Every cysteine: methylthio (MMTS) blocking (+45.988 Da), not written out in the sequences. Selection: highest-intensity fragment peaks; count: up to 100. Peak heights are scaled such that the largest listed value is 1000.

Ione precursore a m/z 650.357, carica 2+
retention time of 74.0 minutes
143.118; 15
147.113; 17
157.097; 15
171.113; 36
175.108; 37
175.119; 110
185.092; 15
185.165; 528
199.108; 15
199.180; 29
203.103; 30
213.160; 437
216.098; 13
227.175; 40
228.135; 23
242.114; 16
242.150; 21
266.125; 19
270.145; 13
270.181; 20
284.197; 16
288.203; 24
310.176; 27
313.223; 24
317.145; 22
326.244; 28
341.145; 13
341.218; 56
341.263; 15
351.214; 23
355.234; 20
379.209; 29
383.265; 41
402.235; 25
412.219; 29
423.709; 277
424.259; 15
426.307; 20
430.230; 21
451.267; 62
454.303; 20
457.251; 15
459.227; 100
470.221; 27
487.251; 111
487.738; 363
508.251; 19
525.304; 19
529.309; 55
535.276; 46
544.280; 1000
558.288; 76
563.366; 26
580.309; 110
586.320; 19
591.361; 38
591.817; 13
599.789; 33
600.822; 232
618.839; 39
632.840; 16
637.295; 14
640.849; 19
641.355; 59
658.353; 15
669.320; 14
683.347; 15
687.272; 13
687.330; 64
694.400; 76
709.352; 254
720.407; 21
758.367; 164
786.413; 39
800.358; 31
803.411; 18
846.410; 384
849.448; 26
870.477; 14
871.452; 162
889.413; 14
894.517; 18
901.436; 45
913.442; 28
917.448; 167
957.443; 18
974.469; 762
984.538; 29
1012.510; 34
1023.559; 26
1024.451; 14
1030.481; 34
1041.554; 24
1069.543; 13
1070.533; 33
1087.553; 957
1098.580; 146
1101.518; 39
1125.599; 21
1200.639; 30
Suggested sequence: VILGAHEEYIR
Probability correct: 99%
PTMs: none
Molecular formula: C59H94N16O17
Bond coverage: 10 of 10
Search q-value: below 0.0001
Source protein: Plasminogen (Plg, P20918)
Residues: 637-647
Measured neutral mass: 1298.699 Da
Fragment annotation: y9^2 at 544.28, y9 at 1087.55, y8 at 974.47, a2 at 185.17, b2 at 213.16, y6 at 846.41, y8^2 at 487.74, y6^2 at 423.71, y5 at 709.35, y10^2 at 600.82, y7 at 917.45, y4 at 580.31, y1 at 175.12, y7^2 at 459.23, y3 at 451.27, prec-18^2 at 641.36, y9-18^2 at 535.28, b4 at 383.27, internal IL at 227.18, b6 at 591.36, internal LG at 171.11, b9 at 1012.51, y9-17 at 1070.53, y10 at 1200.64, internal LGAH at 379.21, internal IL-28 at 199.18, b3 at 326.24, b8 at 849.45, a6 at 563.37, y2 at 288.20, internal LGA at 242.15, b7 at 720.41, b10 at 1125.60, internal ILGA at 355.23, a5 at 426.31, b5 at 454.30, internal GAH at 266.13, y8-17 at 957.44, internal ILG at 284.20, internal LG-28 at 143.12, y9-18 at 1069.54, y10-18^2 at 591.82
Probable co-eluting peptide: TTGGLLAEAPNEK, charge 2, m/z 650.84; its peaks: y1 at 147.11, b2 at 203.10, b4 at 317.15, b5 at 430.23, y4 at 487.25, y5 at 558.29, y6 at 687.33, y7 at 758.37, y8 at 871.45, y9 at 984.54, y10 at 1041.55, y11 at 1098.58

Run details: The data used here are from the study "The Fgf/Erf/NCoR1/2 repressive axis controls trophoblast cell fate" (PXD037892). Sample source (organism): Mus musculus. Experimental condition: strain: TSGFP trophoblast stem cell line; material: trophoblast stem cells; genotype: Tbl1x-3xFlag overexpression; treatment: PD0325901; dose: 3 µM; extract: anti-FLAG co-immunoprecipitation of nuclear extract, on-bead digest; method: Orbitrap Fusion Lumos. Digestion: trypsin. Fragmented using HCD.